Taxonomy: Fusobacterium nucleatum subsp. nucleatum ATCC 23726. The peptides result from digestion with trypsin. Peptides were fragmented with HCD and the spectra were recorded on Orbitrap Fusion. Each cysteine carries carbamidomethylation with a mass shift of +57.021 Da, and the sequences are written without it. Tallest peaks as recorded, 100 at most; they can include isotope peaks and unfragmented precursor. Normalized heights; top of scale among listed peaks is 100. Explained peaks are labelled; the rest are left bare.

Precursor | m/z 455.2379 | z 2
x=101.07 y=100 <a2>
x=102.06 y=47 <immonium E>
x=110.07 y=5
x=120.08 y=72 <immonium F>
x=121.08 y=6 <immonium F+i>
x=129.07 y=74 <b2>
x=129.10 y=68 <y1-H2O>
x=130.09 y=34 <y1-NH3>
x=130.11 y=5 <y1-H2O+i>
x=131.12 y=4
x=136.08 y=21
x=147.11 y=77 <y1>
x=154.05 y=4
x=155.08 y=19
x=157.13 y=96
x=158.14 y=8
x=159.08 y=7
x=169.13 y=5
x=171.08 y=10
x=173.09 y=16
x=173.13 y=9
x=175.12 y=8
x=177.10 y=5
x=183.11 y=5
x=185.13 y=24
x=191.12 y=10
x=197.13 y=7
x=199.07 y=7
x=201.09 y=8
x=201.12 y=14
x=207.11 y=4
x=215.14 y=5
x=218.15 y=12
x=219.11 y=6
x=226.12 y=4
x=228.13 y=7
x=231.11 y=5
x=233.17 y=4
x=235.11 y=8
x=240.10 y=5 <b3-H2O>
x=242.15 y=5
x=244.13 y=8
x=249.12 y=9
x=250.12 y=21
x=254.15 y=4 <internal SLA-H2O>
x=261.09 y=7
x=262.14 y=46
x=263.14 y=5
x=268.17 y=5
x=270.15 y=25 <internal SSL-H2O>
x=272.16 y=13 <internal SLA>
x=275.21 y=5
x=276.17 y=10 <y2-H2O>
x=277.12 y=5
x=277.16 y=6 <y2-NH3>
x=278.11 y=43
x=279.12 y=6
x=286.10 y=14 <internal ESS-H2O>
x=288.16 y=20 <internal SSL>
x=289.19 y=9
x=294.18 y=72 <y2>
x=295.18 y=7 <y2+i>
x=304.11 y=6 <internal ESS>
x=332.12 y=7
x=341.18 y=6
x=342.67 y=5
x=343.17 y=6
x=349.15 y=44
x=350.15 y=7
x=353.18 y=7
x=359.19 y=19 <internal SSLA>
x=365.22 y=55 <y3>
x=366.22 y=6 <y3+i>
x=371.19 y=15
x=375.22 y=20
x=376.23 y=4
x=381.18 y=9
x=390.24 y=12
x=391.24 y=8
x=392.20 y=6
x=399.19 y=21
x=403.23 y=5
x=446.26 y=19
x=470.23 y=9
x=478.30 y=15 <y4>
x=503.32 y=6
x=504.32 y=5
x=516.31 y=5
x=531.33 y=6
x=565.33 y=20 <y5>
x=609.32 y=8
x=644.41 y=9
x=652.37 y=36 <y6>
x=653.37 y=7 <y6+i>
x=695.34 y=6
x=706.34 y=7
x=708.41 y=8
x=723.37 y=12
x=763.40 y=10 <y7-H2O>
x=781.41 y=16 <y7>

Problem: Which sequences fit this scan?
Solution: GAESSLAFK
How sure: 99%
Another precursor seems to contribute: ALNYAIDK (2+), giving 185.13 b2; 262.14 y2; 375.22 y3; 446.26 y4; 609.32 y5; 723.37 y6